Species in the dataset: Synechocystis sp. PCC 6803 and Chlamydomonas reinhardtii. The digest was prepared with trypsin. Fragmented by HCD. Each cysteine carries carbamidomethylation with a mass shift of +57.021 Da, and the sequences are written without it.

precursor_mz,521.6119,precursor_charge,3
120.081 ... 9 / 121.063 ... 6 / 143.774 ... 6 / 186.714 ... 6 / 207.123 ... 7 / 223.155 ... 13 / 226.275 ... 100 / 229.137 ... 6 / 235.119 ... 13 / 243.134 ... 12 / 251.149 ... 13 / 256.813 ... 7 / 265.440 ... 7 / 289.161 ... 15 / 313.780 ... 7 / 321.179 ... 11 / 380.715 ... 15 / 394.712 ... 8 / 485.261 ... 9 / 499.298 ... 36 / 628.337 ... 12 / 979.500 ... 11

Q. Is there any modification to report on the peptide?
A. No, none.

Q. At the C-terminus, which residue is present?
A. The residue is arginine (R).

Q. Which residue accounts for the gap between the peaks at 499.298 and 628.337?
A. Difference 129.039, in line with glutamate (E) (residue mass 129.043).

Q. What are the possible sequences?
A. HLPHVGFFEPIGGR
Confidence in the match: secure

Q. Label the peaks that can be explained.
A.
289.161	y3
499.298	y5
628.337	y6
979.500	y9
251.149	b2
485.261	b4
243.134	b4(2+)
321.179	b6(2+)
394.712	b7(2+)
223.155	a2
207.123	internal PH-28
235.119	internal PH
120.081	immonium F

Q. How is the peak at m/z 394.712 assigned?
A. The signal at m/z 394.712 corresponds to b7(2+), namely the first 7 residues (HLPHVGF), charge 2+.

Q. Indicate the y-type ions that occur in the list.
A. y3, y5, y6 and y9.